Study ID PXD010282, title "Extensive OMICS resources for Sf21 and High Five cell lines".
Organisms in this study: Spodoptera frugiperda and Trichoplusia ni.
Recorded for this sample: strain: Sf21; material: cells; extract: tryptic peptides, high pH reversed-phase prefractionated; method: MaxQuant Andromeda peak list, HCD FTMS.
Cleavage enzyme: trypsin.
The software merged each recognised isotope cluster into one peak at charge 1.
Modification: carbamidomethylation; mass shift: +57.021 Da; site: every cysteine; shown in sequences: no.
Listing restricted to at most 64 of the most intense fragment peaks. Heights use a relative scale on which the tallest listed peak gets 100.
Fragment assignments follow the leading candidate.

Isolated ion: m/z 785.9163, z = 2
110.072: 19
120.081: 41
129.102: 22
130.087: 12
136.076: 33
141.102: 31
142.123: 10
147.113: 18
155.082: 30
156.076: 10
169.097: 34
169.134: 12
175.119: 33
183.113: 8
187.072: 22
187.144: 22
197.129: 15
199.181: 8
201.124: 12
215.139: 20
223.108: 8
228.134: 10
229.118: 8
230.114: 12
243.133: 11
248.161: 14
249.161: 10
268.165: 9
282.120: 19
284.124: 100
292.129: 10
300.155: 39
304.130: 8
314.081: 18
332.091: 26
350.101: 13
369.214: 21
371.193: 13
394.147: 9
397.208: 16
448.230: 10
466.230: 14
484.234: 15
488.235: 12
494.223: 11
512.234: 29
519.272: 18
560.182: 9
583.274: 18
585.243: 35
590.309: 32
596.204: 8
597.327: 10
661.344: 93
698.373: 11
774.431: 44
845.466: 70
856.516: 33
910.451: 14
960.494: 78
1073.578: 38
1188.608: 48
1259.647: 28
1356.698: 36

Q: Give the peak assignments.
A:
y1	175.119
y3	448.230
y4	519.272
y5	590.309
y6	661.344
y7	774.431
y8	845.466
y9	960.494
y10	1073.578
y11	1188.608
y12	1259.647
y13	1356.698
b2	215.139
b2-H2O	197.129
a2	187.144
internal PAD	284.124
internal ADL	300.155
internal DAIA	371.193
internal PADL	397.208
internal PADLD	512.234
internal PADLDA	583.274

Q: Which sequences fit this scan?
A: LTPADLDAIAAACLR
Conf.: 0.99

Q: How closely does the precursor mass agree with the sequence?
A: Calc. m/z 785.9165, error -0.3 ppm.

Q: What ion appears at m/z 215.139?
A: The identity of the m/z 215.139 peak is b2: the first 2 residues (LT), charge 1+.

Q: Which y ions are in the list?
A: y1, y3, y4, y5, y6, y7, y8, y9, y10, y11, y12 and y13.

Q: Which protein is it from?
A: HEAT repeat-containing protein 5B isoform X1 (LOC118277822, A0A9R0E0S1, Spodoptera frugiperda), residues 211 to 225; the same sequence is also encoded elsewhere (other genes: 2).